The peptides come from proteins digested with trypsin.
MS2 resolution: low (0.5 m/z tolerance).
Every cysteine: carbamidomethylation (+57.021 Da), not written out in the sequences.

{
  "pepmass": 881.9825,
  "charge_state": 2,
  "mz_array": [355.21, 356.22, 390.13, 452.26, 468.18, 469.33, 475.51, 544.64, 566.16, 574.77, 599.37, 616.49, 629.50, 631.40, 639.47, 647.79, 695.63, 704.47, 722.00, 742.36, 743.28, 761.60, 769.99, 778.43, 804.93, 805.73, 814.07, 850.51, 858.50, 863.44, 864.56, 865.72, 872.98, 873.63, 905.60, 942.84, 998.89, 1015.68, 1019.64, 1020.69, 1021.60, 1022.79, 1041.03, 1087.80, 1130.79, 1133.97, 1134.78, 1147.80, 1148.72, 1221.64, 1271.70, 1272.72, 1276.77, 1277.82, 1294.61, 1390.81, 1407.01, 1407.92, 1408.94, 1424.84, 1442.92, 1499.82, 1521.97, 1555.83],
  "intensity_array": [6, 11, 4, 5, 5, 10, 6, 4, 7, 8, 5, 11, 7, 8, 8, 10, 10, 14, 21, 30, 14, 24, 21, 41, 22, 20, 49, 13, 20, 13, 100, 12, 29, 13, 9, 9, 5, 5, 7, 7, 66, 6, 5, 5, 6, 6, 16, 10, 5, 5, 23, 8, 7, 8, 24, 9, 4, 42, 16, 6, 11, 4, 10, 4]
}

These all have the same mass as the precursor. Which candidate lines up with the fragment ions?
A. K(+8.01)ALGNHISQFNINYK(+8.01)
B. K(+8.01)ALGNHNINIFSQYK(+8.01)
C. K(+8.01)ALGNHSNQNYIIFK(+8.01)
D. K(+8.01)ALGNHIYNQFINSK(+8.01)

Answer: D
How many b and y ions match? 12 for A, 11 for B, 10 for C and 25 for D.

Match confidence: 99%
Marked peaks:
mz,ion
356.22,y3
452.26,y4-NH3
469.33,y4
475.51,b5-NH3
599.37,y5-NH3
616.49,y5
629.50,b6
647.79,b11^2+
704.47,b12^2+
722.00,y12^2+
742.36,b7
743.28,b7 iso1
761.60,b13^2+
778.43,y13^2+
804.93,b14^2+ or y14-H2O^2+
814.07,y14^2+
858.50,y7
872.98,parent-H2O^2+
905.60,b8
1019.64,b9
1021.60,y8
1022.79,y8 iso1
1130.79,b10-NH3
1134.78,y9
1147.80,b10
1148.72,b10 iso1
1271.70,y10
1272.72,y10 iso1
1276.77,b11-H2O
1277.82,b11-NH3
1294.61,b11
1390.81,b12-NH3
1407.92,b12
1408.94,b12 iso1
1424.84,y12-H2O
1442.92,y12
1521.97,b13
1555.83,y13